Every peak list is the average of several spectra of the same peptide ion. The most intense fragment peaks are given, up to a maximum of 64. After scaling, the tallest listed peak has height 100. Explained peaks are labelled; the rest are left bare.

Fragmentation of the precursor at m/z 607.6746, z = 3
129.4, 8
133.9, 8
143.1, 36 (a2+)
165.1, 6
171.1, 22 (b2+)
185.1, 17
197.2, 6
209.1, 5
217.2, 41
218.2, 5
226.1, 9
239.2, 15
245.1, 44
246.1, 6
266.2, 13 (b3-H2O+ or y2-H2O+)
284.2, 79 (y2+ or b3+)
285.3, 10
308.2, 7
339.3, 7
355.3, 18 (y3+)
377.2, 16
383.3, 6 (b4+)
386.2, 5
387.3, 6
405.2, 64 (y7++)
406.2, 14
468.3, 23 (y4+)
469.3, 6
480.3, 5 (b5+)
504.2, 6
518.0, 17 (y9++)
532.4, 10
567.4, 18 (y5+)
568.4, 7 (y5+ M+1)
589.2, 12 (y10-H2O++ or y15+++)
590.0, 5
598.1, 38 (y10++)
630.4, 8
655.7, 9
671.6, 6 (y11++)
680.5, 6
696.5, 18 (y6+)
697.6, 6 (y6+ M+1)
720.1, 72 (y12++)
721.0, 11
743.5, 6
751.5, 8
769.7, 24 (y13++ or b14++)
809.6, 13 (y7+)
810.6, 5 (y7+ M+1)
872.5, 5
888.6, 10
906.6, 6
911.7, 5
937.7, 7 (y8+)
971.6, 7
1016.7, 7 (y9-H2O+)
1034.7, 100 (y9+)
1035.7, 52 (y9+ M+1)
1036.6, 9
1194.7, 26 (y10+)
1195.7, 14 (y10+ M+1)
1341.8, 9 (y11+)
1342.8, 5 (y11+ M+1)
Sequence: GLIVPFC[+57.0215]PQLEVLAHK
Posterior probability: 0.99
Mods: carbamidomethylation on C7; Intensity explained: 67%; Stretches of unproven order: G1-L2, I3-V4, A14-K16

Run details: The sample was prepared from Zea mays. Method used for fragmentation: HCD. Fragment m/z values are accurate only to about 0.5.